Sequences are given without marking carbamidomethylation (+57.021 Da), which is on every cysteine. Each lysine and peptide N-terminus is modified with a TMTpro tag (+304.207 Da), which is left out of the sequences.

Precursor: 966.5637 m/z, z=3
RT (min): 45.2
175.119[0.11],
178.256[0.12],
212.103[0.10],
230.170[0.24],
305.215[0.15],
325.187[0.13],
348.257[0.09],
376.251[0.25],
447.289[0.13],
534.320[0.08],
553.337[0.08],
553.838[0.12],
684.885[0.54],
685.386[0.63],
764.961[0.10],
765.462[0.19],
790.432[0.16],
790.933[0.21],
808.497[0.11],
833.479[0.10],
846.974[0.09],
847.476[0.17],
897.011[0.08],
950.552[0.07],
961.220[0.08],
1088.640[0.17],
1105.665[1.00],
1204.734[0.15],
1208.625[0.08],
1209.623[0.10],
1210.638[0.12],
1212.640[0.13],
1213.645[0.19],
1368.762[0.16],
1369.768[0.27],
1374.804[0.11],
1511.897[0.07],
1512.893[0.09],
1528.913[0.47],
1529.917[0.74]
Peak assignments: y1 at 175.119, y4 at 808.497, y7 at 1105.665, y7++ at 553.337, y8 at 1204.734, y11 at 1528.913, y11++ at 764.961, b1 at 376.251, b2 at 447.289, b3 at 534.320, b8 at 1368.762, b8++ at 684.885, b10++ at 790.432, b11++ at 846.974, y7-NH3 at 1088.640, y11-NH3 at 1511.897, a1 at 348.257, PN internal at 212.103, PNL internal at 325.187, cleaved tag at 305.215, y7++ 13C at 553.838, b8++ 13C at 685.386, y11++ 13C at 765.462, b10++ 13C at 790.933, b11++ 13C at 847.476, b8 13C at 1369.768, y11-NH3 13C at 1512.893, y11 13C at 1529.917
Sequence: AASGTKEDPNLVPSISNKR picked at isotope +1
Certainty: good, 90%
Calculated monoisotopic mass: 2895.6600 Da
Explained intensity: 82%
Measured neutral mass: 2896.669 Da (M+1 peak)
Order taken from the database: G4-D8, P9-N10, P13-I15, S16-K18

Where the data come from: Sample: Mus musculus. Conditions of this sample: material: heart. Protease used: trypsin. Note that the data were acquired on Orbitrap Fusion Lumos with HCD fragmentation.